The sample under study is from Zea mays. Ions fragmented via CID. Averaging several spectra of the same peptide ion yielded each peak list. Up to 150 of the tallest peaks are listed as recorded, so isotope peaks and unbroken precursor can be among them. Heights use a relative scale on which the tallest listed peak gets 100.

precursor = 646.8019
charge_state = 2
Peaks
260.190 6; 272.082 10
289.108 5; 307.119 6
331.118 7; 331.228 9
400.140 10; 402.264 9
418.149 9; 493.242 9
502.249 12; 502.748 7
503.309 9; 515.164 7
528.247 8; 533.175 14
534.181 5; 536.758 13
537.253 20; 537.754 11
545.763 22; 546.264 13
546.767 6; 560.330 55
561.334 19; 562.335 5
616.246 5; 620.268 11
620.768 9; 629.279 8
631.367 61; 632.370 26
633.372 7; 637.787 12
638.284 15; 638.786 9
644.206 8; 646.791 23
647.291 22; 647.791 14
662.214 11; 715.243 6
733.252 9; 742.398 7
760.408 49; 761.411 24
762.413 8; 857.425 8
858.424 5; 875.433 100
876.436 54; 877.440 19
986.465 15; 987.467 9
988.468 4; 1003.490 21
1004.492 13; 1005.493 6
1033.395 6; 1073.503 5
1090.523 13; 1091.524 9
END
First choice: DSSQDEAGTAAIK [99%]
Modified residues: none
Elemental formula: C51H85N15O24
Calculated monoisotopic mass: 1291.5892 Da
Matched intensity: 94%
Bonds covered: 10 of 12
Residues whose order the peaks leave open: D1-S2, I12-K13
Explained peaks: y2 (260.190); y3 (331.228); y4 (402.264); y5 (503.309); y6 (560.330); y7 (631.367); y8 (760.408); y9 (875.433); y10 (1003.490); y10 2+ (502.249); y11 (1090.523); y11 2+ (545.763); b4 (418.149); b5 (533.175); b6 (662.214); b7 (733.252); b11 (1033.395); y8-H2O (742.398); y9-H2O (857.425); y10-NH3 (986.465); y10-H2O 2+ (493.242); y11-NH3 (1073.503); y11-H2O 2+ (536.758); y11-NH3 2+ (537.253); b3-H2O (272.082); b4-H2O (400.140); b5-H2O (515.164); b6-H2O (644.206); b7-H2O (715.243); precursor-H2O 2+ (637.787); precursor-NH3 2+ (638.284); precursor 2+ (646.791); int SQD (331.118); y10 2+ M+1 (502.748); b5 M+1 (534.181); y11-NH3 2+ M+1 (537.754); y11 2+ M+1 (546.264); y11 2+ M+2 (546.767); y6 M+1 (561.334); y6 M+2 (562.335); y7 M+1 (632.370); y7 M+2 (633.372); precursor-NH3 2+ M+1 (638.786); precursor 2+ M+1 (647.291); precursor 2+ M+2 (647.791); y8 M+1 (761.411); y8 M+2 (762.413); y9-H2O M+1 (858.424); y9 M+1 (876.436); y9 M+2 (877.440); y10-NH3 M+1 (987.467); y10-NH3 M+2 (988.468); y10 M+1 (1004.492); y10 M+2 (1005.493); y11 M+1 (1091.524)